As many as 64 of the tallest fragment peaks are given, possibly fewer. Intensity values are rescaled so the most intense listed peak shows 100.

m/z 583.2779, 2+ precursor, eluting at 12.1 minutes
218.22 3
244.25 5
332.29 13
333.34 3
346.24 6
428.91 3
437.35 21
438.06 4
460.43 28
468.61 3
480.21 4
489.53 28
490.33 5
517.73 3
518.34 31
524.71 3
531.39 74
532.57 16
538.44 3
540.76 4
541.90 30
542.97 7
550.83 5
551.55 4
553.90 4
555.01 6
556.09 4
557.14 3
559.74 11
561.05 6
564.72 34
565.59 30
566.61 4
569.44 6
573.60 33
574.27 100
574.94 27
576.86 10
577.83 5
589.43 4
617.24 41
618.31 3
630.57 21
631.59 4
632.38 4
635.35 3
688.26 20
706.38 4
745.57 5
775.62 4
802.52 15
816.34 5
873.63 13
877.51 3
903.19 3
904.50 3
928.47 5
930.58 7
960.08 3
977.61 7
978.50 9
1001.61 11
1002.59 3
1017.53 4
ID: EYAGDVAQNAK [99%]
Mods: none
Monoisotopic mass: 1164.5411 Da
Mass error: +0.1 ppm
Backbone bonds with an ion: 8 of 10
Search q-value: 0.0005
Measured neutral mass: 1164.541 Da
Residues the ladder does not order: E1-Y2, A10-K11
Marked peaks:
prec-H2O²⁺ 574.27
y5 531.39
b5-H2O 518.34
y4 460.43
y9²⁺ 437.35
y6 630.57
y5 13C 532.57
y8 802.52
y9 873.63
y3 332.29
b10-H2O 1001.61
b9-H2O 930.58
b3-H2O 346.24
y7 745.57
b7 706.38
y6 13C 631.59
b6 635.35
y2 218.22

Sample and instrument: Recorded for this sample: organism: Glycine max (soybean). The protease used was trypsin. Instrument: LTQ Orbitrap. Fragments were measured at unit resolution, so match them within 0.5 m/z.